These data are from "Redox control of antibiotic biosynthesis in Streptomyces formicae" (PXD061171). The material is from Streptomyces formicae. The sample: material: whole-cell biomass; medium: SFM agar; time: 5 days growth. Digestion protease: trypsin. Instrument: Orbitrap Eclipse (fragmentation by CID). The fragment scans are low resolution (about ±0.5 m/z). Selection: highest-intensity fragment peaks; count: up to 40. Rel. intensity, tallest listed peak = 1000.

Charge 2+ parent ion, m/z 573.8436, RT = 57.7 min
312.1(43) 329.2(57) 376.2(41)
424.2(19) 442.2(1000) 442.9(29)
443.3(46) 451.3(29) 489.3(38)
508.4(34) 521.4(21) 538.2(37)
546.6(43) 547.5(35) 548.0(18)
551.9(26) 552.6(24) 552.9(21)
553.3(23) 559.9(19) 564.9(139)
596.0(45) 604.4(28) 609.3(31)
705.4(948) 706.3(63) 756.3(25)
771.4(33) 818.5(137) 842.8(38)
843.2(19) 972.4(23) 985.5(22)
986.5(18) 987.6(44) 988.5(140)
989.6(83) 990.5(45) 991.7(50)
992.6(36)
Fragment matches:
329.2 y3
442.2 y4
771.4 y7
376.2 b1
489.3 b2
705.4 b4
818.5 b5
312.1 y3-NH3
424.2 y4-H2O
564.9 parent-H2O^2
706.3 b4 isotope
Suggested sequence: (tmtpro)-ALTDIPGR [99%]
Formula: C44[13C]7H88N12[15N]2O15; Mass error: -0.2 ppm; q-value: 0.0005; Protein match: Protein acetyltransferase (KY5_7217, A0A291QLA6); Order not fixed by the main ion series: T3-D4, P6-R8